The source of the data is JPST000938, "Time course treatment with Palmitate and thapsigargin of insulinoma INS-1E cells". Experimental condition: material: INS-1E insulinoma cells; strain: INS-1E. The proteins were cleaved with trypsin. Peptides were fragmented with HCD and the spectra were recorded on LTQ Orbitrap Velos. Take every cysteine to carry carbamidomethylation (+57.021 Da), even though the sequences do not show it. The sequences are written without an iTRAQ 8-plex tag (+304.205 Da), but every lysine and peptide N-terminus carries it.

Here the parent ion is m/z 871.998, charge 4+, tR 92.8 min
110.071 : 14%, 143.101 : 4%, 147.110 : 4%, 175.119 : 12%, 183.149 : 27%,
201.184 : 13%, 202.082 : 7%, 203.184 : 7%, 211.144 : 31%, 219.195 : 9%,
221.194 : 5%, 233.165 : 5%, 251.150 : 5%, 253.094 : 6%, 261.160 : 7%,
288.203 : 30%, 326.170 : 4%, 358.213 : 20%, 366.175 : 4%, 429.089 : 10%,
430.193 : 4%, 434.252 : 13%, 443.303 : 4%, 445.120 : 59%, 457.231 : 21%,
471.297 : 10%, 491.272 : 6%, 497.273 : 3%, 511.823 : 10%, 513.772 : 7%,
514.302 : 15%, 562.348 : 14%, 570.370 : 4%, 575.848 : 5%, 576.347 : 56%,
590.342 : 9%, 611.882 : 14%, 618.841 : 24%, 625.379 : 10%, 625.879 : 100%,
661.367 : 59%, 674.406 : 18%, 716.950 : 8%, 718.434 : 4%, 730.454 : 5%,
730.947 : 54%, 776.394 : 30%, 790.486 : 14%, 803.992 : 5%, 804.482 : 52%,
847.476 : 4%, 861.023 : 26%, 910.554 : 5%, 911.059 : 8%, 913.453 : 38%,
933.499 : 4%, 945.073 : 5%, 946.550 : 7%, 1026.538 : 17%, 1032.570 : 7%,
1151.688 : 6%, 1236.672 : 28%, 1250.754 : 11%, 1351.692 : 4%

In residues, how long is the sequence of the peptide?
Length: 25 residues.

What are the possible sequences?
EGVKEVPIFLVSNLDPLLHDFPELR
Posterior probability: 99%
Also possible: none

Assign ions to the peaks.
b6^2 (625.88) | y5 (661.37) | b5^2 (576.35) | b8^2 (730.95) | b9^2 (804.48) | y7 (913.45) | int. PI (211.14) | y2 (288.20) | y6 (776.39) | y10 (1236.67) | int. PI-CO (183.15) | b10^2 (861.02) | y10^2 (618.84) | y7^2 (457.23) | int. PIF (358.21) | b7^2 (674.41) | y8 (1026.54) | y4 (514.30) | a3 (562.35) | immonium H (110.07) | b1 (434.25) | y1 (175.12) | b6 (1250.75) | int. PIFL (471.30) | b4^2 (511.82) | b3 (590.34) | b11^2 M+1 (911.06) | y8^2 (513.77) | int. IF (261.16) | int. SN (202.08) | b5 (1151.69) | int. HD (253.09) | b2 (491.27) | int. IF-CO (233.17) | b11^2 (910.55) | b12-H2O^2 (945.07) | int. LH (251.15) | int. LHD (366.18) | int. GVKE (718.43) | y11 (1351.69) | int. SNLD (430.19) | int. PIFLV (570.37) | int. EVP (326.17) | y4-NH3 (497.27)

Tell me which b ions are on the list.
b1, b2, b3, b4, b5, b6, b7, b8, b9, b10 and b11.

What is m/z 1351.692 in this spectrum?
The signal at m/z 1351.692 corresponds to y11, namely the last 11 residues (DPLLHDFPELR), charge 1+.

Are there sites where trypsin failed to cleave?
1, after K4.

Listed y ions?
y1, y2, y4, y5, y6, y7, y8, y10 and y11.